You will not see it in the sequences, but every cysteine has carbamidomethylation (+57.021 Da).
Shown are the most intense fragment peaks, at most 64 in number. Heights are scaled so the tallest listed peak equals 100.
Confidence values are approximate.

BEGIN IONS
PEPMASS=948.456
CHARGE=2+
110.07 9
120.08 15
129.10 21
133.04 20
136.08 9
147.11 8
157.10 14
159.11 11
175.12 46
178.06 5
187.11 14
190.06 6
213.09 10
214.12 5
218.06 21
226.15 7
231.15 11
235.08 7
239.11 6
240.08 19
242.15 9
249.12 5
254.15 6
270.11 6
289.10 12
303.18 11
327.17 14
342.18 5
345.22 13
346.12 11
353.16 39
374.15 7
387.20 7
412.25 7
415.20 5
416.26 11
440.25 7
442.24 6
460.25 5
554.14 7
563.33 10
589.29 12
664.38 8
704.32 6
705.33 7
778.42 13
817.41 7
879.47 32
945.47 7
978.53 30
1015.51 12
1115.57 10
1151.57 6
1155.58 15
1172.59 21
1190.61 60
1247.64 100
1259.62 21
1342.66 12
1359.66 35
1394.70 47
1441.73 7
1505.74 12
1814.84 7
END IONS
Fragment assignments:
1247.64 y11
1190.61 y10
1394.70 y12
175.12 y1
879.47 y7
978.53 y8
129.10 a2
218.06 internal-GC
133.04 imm. C(cam)
120.08 imm. F
157.10 b2
778.42 y6
1505.74 y13-NH3
289.10 internal-CQ
303.18 y2
346.12 internal-GCQ
416.26 y3
563.33 y4
213.09 internal-PD
242.15 internal-LQ
664.38 y5
374.15 b4
190.06 internal-GC-CO
270.11 internal-GPD
249.12 internal-TF
214.12 b3
Shortlist:
1. GVGCQFGPDVTNTFLQR | very strong
Mods: only the fixed ones
Monoisotopic mass: 1894.8996 Da
Intensity explained: 57%
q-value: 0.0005
Precursor neutral mass: 1894.897 Da
Order not fixed by the main ion series: G1-V2, P8-D9

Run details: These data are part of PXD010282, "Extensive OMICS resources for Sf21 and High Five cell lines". The study's record names Spodoptera frugiperda and Trichoplusia ni. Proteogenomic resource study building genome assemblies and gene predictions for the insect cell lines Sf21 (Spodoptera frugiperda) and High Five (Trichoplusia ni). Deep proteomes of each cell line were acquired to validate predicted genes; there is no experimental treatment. enzyme=trypsin. Where isotope peaks gave a fragment's charge, it was converted to its singly charged m/z.